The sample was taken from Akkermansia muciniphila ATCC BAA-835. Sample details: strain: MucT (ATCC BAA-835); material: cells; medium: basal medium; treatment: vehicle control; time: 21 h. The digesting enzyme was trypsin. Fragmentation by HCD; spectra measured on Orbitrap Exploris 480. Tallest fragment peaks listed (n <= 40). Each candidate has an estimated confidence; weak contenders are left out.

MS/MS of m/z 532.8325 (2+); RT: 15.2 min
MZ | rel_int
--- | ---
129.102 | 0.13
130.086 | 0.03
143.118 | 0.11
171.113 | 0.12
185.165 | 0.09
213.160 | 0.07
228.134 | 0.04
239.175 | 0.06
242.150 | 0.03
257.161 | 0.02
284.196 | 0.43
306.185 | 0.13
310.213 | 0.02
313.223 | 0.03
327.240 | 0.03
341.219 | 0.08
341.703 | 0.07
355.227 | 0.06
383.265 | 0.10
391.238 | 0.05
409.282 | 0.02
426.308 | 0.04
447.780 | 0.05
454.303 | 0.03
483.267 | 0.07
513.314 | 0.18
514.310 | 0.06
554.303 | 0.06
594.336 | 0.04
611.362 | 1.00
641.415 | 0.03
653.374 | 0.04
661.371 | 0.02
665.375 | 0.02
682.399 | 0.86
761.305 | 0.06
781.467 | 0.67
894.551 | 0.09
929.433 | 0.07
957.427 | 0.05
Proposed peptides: {"GLIVAPPRGGK": "99%"}
Modifications: none; Chemical formula: C48H85N15O12; Calculated monoisotopic mass: 1063.6502 Da; Error: +0.2 ppm; Share of listed intensity explained: 81%; Cleavages seen: 5 of 10; Protein: Transcription termination factor Rho (rho, B2UR37); Position in protein: 231-241; Measured neutral mass: 1063.650 Da
Matched peaks: 611.362 [y6], 682.399 [y7], 781.467 [y8], 284.196 [b3], 129.102 [y1-H2O], 306.185 [y6^2], 171.113 [b2], 143.118 [a2], 383.265 [b4], 185.165 [IV-CO internal], 894.551 [y9], 213.160 [IV internal], 341.703 [y7^2], 514.310 [y5], 447.780 [y9^2], 391.238 [y8^2], 594.336 [y6-NH3], 426.308 [a5], 454.303 [b5], 130.086 [y1-NH3], 665.375 [y7-NH3]